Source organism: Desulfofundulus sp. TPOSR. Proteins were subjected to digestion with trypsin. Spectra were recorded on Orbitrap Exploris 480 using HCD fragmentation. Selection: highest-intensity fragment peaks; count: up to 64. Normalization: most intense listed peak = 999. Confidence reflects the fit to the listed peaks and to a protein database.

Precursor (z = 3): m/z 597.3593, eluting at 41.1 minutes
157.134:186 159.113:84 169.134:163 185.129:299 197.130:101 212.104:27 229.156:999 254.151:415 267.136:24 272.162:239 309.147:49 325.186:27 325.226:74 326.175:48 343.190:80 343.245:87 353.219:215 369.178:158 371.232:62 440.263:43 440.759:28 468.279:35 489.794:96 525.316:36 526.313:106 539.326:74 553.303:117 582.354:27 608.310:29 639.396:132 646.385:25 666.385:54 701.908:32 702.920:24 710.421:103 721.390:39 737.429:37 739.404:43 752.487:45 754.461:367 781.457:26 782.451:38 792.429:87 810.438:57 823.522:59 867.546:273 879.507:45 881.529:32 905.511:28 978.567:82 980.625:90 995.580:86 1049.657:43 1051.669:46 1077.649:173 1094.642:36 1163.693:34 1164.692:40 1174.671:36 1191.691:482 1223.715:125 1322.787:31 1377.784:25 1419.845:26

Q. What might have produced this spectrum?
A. IASVPVGDALIGRVVNPL
Certainty: very high

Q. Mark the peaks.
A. 229.156 y2, 754.461 y7, 867.546 y8, 980.625 y9, 1051.669 y10, 1223.715 y12, 1322.787 y13, 1419.845 y14, 710.421 y14++, 185.129 b2, 272.162 b3, 371.232 b4, 468.279 b5, 739.404 b8, 810.438 b9, 781.457 b16++, 325.186 y3-H2O, 326.175 y3-NH3, 737.429 y7-NH3, 701.908 y14-NH3++, 254.151 b3-H2O, 353.219 b4-H2O, 721.390 b8-H2O, 792.429 b9-H2O, 905.511 b10-H2O, 666.385 b14-NH3++, 157.134 a2, 169.134 internal-VP-CO, 197.130 internal-VP, 212.104 internal-NP, 369.178 internal-PVGD, 553.303 internal-PVGDAL

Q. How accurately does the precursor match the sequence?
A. The theoretical m/z is 597.3560, which gives an error of +5.5 ppm.